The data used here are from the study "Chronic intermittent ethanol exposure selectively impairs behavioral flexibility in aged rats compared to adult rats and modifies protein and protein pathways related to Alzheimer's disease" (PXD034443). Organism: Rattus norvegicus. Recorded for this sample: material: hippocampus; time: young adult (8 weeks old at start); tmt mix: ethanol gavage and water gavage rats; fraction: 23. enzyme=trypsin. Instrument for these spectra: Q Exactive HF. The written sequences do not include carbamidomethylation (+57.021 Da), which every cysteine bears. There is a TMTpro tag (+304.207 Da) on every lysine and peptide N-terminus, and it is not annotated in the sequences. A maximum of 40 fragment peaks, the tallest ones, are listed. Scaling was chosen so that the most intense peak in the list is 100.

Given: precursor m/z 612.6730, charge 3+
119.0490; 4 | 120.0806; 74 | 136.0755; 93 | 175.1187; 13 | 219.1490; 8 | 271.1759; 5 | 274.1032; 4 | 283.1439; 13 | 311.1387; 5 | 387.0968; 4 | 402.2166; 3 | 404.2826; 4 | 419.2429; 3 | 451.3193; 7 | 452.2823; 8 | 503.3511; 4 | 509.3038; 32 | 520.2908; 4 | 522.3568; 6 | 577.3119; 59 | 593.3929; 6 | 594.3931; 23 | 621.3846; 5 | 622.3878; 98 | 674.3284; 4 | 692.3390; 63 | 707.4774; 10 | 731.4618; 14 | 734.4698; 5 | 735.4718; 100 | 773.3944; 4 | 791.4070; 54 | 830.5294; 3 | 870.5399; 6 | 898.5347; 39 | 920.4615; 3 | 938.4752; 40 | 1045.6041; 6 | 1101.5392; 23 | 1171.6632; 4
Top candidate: FGLIYFVDGTMIR
Assignment confidence: 0.99
Not ruled out: none close
PTMs: only the fixed ones | Chemical formula: C81[13C]7H135N17[15N]2O21S | Calculated monoisotopic mass: 1834.9976 Da | Error: -0.2 ppm | Matched intensity: 91%
Ion assignments: immonium F = 120.0806; immonium Y = 136.0755; y1 = 175.1187; y2-NH3 = 271.1759; int DGT = 274.1032; int YF-CO = 283.1439; int YF = 311.1387; y3-NH3 = 402.2166; y3 = 419.2429; b1 = 452.2823; b2 = 509.3038; y4 = 520.2908; y5 = 577.3119; a3 = 594.3931; b3 = 622.3878; y6-H2O = 674.3284; y6 = 692.3390; a4 = 707.4774; b4 = 735.4718; y7-H2O = 773.3944; y7 = 791.4070; a5 = 870.5399; b5 = 898.5347; y8-H2O = 920.4615; y8 = 938.4752; b6 = 1045.6041; y9 = 1101.5392